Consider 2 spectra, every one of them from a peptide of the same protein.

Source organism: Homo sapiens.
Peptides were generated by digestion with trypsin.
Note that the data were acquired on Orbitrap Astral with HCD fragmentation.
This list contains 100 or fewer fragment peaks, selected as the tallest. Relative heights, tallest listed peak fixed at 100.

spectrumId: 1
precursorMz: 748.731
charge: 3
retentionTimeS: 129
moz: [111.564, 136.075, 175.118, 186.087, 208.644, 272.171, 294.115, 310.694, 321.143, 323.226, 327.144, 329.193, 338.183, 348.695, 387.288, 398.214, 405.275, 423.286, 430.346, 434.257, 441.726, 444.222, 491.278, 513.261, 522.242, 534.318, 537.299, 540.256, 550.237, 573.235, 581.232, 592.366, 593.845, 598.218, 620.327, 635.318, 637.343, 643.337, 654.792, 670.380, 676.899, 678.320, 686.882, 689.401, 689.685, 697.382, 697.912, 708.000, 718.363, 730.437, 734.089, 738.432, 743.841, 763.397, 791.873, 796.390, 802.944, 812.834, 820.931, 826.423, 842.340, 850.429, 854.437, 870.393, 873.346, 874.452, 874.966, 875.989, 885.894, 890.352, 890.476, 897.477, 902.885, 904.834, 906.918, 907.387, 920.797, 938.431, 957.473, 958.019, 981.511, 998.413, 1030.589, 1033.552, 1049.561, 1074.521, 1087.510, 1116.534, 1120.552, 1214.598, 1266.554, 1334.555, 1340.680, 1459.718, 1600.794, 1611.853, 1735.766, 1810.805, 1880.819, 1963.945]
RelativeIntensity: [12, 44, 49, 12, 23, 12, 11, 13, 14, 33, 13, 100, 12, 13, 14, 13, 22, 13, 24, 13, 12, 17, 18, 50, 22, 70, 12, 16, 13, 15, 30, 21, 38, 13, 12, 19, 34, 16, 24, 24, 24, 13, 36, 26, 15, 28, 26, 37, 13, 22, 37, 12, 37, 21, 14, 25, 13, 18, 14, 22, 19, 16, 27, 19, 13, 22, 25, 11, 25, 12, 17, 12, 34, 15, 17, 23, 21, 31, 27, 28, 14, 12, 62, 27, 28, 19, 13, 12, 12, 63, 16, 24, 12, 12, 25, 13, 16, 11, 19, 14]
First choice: (+304.21)-GEP(+15.99)GGPGADGVPGK(+304.21)DGPR (confidence 85%)
Fragment ions:
y1	175.118
y2	272.171
y3	329.193
y4	444.222
y7	1030.589
y9²⁺	593.845
y11²⁺	686.882
y15²⁺	820.931
b2	491.278
b5	718.363
b11	1214.598
b4-H2O	643.337
b7-H2O	854.437

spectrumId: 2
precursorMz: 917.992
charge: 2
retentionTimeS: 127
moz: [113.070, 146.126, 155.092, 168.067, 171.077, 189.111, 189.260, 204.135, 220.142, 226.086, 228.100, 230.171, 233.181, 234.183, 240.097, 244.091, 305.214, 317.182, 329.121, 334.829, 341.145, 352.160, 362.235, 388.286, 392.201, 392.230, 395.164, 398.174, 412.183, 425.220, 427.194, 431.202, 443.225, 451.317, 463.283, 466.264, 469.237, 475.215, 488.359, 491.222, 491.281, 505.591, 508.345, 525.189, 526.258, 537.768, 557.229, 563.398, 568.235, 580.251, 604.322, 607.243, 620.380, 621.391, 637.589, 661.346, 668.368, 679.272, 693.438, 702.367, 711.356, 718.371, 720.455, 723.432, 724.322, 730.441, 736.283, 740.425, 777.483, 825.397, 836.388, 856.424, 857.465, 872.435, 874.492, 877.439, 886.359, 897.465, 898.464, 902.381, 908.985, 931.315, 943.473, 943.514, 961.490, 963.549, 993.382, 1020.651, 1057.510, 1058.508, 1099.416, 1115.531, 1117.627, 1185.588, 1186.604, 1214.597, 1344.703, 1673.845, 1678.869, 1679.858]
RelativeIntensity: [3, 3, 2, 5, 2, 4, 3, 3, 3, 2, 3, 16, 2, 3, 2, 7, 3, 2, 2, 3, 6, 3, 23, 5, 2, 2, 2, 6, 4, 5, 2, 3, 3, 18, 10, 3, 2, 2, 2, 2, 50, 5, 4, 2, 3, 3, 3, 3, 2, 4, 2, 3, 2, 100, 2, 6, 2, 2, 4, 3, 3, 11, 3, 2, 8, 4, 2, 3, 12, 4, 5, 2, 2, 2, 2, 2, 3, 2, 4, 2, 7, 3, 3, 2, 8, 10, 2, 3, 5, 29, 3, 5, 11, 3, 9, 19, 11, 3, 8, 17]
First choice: (+304.21)-GEP(+15.99)GGPGADGVP(+15.99)GK(+304.21) (confidence 90%)
Fragment ions:
y1	451.317
y2	508.345
y3	621.391
y4	720.455
y5	777.483
y7	963.549
y9	1117.627
y12	1344.703
b1	362.235
b2	491.281
b3	604.322
b4	661.346
b5	718.371
b7	872.435
b8	943.473
b9	1058.508
b10	1115.531
b11	1214.597
y6-H2O	874.492
a2	463.283
a11	1186.604
precursor-H2O²⁺	908.985
int. P(+15.99)G	171.077
int. P(+15.99)GG	228.100
int. GAD	244.091
int. PGAD	341.145
whole tag	305.214

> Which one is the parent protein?
Collagen alpha-1(III) chain (COL3A1, P02461).

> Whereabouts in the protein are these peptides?
GEPGGPGADGVPGK (744-757), GEPGGPGADGVPGKDGPR (744-761).

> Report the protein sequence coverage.
covered=18; length=1466 residues; coverage=1%